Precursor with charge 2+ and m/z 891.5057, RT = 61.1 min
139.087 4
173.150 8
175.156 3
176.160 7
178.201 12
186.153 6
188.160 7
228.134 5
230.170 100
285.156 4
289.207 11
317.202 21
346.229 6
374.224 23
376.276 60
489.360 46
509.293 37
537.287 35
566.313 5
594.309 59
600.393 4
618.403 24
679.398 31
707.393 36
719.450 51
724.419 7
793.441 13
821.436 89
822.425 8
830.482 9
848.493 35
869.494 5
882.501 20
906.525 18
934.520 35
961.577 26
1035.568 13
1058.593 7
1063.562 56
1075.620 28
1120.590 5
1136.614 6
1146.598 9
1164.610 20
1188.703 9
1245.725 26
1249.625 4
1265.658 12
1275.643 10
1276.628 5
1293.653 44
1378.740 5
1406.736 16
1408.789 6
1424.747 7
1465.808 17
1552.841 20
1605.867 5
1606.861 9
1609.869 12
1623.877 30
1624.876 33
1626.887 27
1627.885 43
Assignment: [TMT6plex]-SGYGLNLETELK[TMT6plex] (prob. 0.99)
Mass error: -0.5 ppm
Bond coverage: 11 of 11
Protein match: Probable imidazolonepropionase (Amdhd1, Q9DBA8)
Precursor neutral mass: 1780.997 Da
Matched peaks: 376.276: y_1, 489.360: y_2, 618.403: y_3, 719.450: y_4, 848.493: y_5, 961.577: y_6, 1075.620: y_7, 1188.703: y_8, 1245.725: y_9, 1408.789: y_10, 1465.808: y_11, 317.202: b_1, 374.224: b_2, 537.287: b_3, 594.309: b_4, 707.393: b_5, 821.436: b_6, 934.520: b_7, 1063.562: b_8, 1164.610: b_9, 1293.653: b_10, 1406.736: b_11, 600.393: y_3-H2O, 830.482: y_5-H2O, 1058.593: y_7-NH3, 1146.598: b_9-H2O, 1275.643: b_10-H2O, 1276.628: b_10-NH3, 289.207: a_1, 346.229: a_2, 509.293: a_3, 566.313: a_4, 679.398: a_5, 793.441: a_6, 906.525: a_7, 1035.568: a_8, 1136.614: a_9, 1265.658: a_10, 1378.740: a_11, 882.501: parent-H2O^2+, 228.134: int. LN, 285.156: int. GLN, 230.170: cleaved tag

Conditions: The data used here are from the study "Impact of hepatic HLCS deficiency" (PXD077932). The biological material was derived from Mus musculus. Sample details: run type: fraction series; material: liver; genotype: Hlcs floxed; time: 24 h fasted; tmt mix: eGFP-injected control and iCre-injected Hlcs liver knockout; fraction: 3. The proteins were cleaved with trypsin. Fragmentation: HCD; instrument: Orbitrap Fusion Lumos.